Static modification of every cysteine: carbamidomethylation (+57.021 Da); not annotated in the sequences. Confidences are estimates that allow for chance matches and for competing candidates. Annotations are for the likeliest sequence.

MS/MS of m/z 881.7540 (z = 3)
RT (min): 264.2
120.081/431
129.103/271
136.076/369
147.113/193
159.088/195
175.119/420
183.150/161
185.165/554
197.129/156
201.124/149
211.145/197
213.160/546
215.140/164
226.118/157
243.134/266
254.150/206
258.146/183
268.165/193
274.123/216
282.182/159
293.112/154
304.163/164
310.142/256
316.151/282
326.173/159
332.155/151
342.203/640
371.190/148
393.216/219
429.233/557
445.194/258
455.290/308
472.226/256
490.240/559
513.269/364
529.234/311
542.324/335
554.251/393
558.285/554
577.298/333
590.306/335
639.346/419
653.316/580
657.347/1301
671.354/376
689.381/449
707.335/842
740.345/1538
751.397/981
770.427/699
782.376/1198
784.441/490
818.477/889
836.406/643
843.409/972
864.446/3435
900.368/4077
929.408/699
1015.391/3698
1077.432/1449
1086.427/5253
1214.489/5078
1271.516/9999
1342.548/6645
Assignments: 175.119: y1, 304.163: y2, 490.240: y3, 653.316: y4, 740.345: y5, 900.368: y6, 1015.391: y7, 1086.427: y8, 1214.489: y10, 1271.516: y11, 1342.548: y12, 213.160: b2, 342.203: b3, 455.290: b4, 542.324: b5, 657.347: b6, 770.427: b7, 472.226: y3-H2O, 639.346: b6-H2O, 185.165: a2, 201.124: internal-IS, 215.140: internal-IE-CO, 243.134: internal-IE, 316.151: internal-ISD, 429.233: internal-ISDI, 445.194: internal-EISD, 136.076: Imm-Y
Sequence: VIEISDIILGTM(ox)AGGAADCSYWER
ID confidence: very strong
Other possibilities: none close
PTMs: oxidation on M12
Monoisotopic mass: 2642.2356 Da
Precursor error: +1.7 ppm
Matched intensity: 71%
Cleavages seen: 17 of 23
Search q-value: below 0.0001

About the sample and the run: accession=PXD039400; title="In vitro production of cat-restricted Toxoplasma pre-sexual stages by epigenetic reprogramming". The study covers Homo sapiens and Toxoplasma gondii RH. Sample conditions: strain: RH AP2XII-1 mAID / AP2XI-2 mAID; material: infected human foreskin fibroblast cells; genotype: AP2XII-1 and AP2XI-2 conditional double knockdown (auxin-inducible degron); treatment: indole-3-acetic acid (AP2 depletion); time: 48 h; medium: DMEM with 10% fetal bovine serum. The proteins were cleaved with trypsin. Mass spectrometer: Q Exactive HF.